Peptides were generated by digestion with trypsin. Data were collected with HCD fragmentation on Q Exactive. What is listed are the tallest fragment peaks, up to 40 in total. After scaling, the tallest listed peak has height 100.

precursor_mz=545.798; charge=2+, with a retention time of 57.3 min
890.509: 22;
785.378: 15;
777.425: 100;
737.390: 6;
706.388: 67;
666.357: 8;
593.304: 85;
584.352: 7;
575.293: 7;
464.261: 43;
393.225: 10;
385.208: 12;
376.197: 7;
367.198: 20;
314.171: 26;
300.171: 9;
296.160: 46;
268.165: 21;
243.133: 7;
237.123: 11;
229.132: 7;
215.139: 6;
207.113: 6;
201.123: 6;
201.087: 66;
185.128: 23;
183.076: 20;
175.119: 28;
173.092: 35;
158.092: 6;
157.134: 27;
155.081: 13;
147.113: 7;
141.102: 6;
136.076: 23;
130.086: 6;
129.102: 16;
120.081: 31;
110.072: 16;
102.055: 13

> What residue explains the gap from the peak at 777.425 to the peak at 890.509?
The separation is 113.084, consistent with leucine or isoleucine (L/I) at residue mass 113.084.

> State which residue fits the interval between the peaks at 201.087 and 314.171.
Here the gap is 113.084, a match for leucine or isoleucine (L/I) with its residue mass of 113.084.

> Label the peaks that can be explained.
175.119 (y1), 393.225 (y3), 464.261 (y4), 593.304 (y5), 706.388 (y6), 777.425 (y7), 890.509 (y8), 201.087 (b2), 314.171 (b3), 385.208 (b4), 158.092 (y1-NH3), 229.132 (y2-NH3), 376.197 (y3-NH3), 575.293 (y5-H2O), 183.076 (b2-H2O), 296.160 (b3-H2O), 367.198 (b4-H2O), 102.055 (a1), 173.092 (a2), 157.134 (AI-CO internal), 185.128 (AI internal), 215.139 (IE-CO internal), 243.133 (IE internal), 120.081 (imm. F)

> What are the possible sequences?
#1 EAIAIEAFAR (99%)

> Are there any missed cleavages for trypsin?
Count: 0.

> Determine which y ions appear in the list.
y1, y3, y4, y5, y6, y7 and y8.

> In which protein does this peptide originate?
T-complex protein 1 subunit beta (CCT2, Q9W392), residues 432 to 441.

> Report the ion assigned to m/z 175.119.
m/z 175.119 is labelled y1, which refers to the last residue (R), charge 1+.